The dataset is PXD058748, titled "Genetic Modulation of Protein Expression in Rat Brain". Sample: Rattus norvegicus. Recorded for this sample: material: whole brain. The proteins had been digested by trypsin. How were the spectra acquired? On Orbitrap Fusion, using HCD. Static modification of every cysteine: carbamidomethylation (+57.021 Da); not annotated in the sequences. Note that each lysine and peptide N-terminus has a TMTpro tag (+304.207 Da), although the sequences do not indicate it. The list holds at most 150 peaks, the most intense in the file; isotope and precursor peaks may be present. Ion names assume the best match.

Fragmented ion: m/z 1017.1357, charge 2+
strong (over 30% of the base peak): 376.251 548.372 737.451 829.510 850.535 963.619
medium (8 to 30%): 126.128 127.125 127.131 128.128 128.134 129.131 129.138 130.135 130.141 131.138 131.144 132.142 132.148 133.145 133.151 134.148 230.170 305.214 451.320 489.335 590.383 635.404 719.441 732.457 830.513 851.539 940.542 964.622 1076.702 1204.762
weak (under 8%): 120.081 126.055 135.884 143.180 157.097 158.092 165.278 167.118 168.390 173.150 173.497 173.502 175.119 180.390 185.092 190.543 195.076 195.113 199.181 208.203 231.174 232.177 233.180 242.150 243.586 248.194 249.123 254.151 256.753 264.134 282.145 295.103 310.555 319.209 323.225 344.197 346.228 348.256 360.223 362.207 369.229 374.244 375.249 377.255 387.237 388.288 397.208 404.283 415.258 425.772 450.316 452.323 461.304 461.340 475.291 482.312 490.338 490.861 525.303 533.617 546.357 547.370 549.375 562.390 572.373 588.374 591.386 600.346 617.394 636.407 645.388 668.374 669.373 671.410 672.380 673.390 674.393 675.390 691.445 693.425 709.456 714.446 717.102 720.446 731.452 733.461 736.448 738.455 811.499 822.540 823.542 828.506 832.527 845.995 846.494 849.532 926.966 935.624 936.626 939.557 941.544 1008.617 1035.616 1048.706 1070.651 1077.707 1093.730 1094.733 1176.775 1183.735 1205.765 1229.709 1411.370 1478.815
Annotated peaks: 451.320 -> y1+; 548.372 -> y2+; 635.404 -> y3+; 732.457 -> y4+; 829.510 -> y5+; 1070.651 -> y7+; 1183.735 -> y8+; 376.251 -> b1+; 489.335 -> b2+; 590.383 -> b3+; 737.451 -> b4+; 850.535 -> b5+; 963.619 -> b6+; 1076.702 -> b7+; 1204.762 -> b8+; 617.394 -> y3-H2O+; 714.446 -> y4-H2O+; 811.499 -> y5-H2O+; 939.557 -> y6-H2O+; 940.542 -> y6-NH3+; 572.373 -> b3-H2O+; 719.441 -> b4-H2O+; 832.527 -> b5-H2O+; 348.256 -> a1+; 461.340 -> a2+; 562.390 -> a3+; 709.456 -> a4+; 822.540 -> a5+; 935.624 -> a6+; 1048.706 -> a7+; 1008.617 -> p-NH3++; 157.097 -> internal-PS-CO; 167.118 -> internal-PP-CO; 185.092 -> internal-PS; 195.113 -> internal-PP; 242.150 -> internal-LQ; 249.123 -> internal-TF; 264.134 -> internal-PPS-H2O; 282.145 -> internal-PPS; 344.197 -> internal-LTF-H2O; 362.207 -> internal-LTF; 374.244 -> internal-FLL; 475.291 -> internal-LTFL; 120.081 -> immonium F; 305.214 -> intact tag; 126.128 -> tag reporter; 127.125 -> tag reporter; 127.131 -> tag reporter; 128.128 -> tag reporter; 128.134 -> tag reporter; 129.131 -> tag reporter; 129.138 -> tag reporter; 130.135 -> tag reporter; 130.141 -> tag reporter; 131.138 -> tag reporter; 131.144 -> tag reporter; 132.142 -> tag reporter; 132.148 -> tag reporter; 133.145 -> tag reporter; 133.151 -> tag reporter; 134.148 -> tag reporter; 377.255 -> b1+ iso1; 452.323 -> y1+ iso1; 490.338 -> b2+ iso1; 549.375 -> y2+ iso1; 591.386 -> b3+ iso1; 636.407 -> y3+ iso1; 720.446 -> b4-H2O+ iso1; 733.461 -> y4+ iso1; 738.455 -> b4+ iso1; 823.542 -> a5+ iso1; 830.513 -> y5+ iso1; 851.539 -> b5+ iso1; 936.626 -> a6+ iso1; 941.544 -> y6-NH3+ iso1; 964.622 -> b6+ iso1; 1077.707 -> b7+ iso1; 1205.765 -> b8+ iso1
Best candidate: ALTFLLLQPPSPK
Probability correct: 0.99
Molecular formula: C85[13C]14H163N17[15N]4O23
Monoisotopic mass: 2032.2582 Da
Protein's organism: Rattus norvegicus
Residues whose order the peaks leave open: none